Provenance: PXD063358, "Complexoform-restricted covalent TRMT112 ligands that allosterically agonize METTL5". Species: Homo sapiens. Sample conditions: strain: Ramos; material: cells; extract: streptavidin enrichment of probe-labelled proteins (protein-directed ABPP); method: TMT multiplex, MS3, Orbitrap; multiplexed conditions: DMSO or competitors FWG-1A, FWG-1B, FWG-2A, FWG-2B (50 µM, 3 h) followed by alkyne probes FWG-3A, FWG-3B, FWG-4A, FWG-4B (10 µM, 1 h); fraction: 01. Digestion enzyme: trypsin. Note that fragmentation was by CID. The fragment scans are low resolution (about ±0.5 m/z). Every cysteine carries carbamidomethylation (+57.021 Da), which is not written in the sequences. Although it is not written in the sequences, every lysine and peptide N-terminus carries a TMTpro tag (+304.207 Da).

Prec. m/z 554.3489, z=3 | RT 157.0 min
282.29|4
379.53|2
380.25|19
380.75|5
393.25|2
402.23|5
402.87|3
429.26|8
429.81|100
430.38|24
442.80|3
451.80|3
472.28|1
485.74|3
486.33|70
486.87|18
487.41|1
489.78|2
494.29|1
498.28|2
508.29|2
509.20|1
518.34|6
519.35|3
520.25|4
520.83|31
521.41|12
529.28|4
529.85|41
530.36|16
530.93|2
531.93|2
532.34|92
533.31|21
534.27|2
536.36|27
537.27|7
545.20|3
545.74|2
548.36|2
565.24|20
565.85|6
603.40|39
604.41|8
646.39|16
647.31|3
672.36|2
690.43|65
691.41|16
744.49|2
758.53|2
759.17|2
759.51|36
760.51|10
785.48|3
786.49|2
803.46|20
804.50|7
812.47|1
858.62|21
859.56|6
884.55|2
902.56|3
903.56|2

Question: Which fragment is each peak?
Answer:
532.34: y4
603.40: y5 +A
690.43: y6 +S
803.46: y7 +L
402.23: y7++
902.56: y8 +V
451.80: y8++
508.29: y9++ +L
646.39: b3 +EVI
759.51: b4 +L
380.25: b4++
858.62: b5 +V
429.81: b5++
486.33: b6++ +L
529.85: b7++ +S
785.48: y7-H2O
884.55: y8-H2O
520.83: b7-H2O++
565.24: b8++ or y10++
604.41: y5 isotope
647.31: b3 isotope
691.41: y6 isotope
760.51: b4 isotope
786.49: y7-H2O isotope
804.50: y7 isotope
859.56: b5 isotope
903.56: y8 isotope

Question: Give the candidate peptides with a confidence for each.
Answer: EVILVLSAPFLR [confident]